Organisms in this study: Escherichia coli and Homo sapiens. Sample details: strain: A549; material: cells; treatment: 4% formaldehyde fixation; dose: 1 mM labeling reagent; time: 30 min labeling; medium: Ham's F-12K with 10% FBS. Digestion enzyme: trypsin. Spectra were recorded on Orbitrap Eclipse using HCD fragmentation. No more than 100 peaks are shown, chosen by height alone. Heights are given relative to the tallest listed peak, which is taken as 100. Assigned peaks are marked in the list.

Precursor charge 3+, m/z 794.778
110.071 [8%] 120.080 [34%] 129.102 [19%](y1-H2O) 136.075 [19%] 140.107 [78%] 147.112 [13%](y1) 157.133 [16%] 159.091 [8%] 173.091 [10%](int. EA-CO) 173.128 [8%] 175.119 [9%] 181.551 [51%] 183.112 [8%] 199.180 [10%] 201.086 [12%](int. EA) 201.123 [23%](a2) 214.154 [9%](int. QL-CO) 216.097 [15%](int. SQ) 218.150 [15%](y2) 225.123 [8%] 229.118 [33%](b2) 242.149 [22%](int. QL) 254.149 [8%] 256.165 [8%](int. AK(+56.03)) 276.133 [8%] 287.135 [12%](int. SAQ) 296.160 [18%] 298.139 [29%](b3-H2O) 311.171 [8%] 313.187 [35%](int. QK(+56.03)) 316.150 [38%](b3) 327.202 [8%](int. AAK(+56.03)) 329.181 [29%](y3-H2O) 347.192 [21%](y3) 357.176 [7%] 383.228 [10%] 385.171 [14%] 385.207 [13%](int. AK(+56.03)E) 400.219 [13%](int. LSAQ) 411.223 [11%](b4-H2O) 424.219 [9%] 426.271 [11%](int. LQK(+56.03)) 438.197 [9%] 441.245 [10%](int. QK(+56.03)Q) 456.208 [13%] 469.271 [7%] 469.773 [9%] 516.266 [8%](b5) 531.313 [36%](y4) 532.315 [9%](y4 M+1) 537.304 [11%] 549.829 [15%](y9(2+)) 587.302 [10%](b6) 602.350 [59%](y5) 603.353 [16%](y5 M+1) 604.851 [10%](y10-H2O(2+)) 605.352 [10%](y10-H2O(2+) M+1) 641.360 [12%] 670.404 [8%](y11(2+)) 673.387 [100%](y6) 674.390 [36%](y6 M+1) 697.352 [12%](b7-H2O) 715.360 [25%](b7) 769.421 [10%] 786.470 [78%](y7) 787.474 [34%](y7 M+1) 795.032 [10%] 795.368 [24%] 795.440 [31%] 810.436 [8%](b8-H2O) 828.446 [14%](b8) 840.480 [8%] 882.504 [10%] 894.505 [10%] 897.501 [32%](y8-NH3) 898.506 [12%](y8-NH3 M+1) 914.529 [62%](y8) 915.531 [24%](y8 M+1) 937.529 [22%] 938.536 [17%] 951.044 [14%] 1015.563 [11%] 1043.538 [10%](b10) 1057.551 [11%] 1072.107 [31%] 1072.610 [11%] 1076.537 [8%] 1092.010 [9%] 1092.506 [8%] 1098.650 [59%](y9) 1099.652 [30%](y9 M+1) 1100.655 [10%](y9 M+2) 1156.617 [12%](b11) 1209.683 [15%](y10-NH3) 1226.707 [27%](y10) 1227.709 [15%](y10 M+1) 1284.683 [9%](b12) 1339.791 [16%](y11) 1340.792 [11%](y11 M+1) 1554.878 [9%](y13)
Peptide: IDSLSAQLSQLQK(+56.03)QLAAK(+56.03)EAK
Match probability: 0.90
PTMs: propionylation on K13 and propionylation on K18
Formula: C104H180N28O35
Monoisotopic mass: 2381.3166 Da
Backbone bonds with an ion: 17 of 20
Taxon: Homo sapiens
Observed mass: 2381.312 Da
Stretches of unproven order: I1-D2, L4-S5, S9-Q10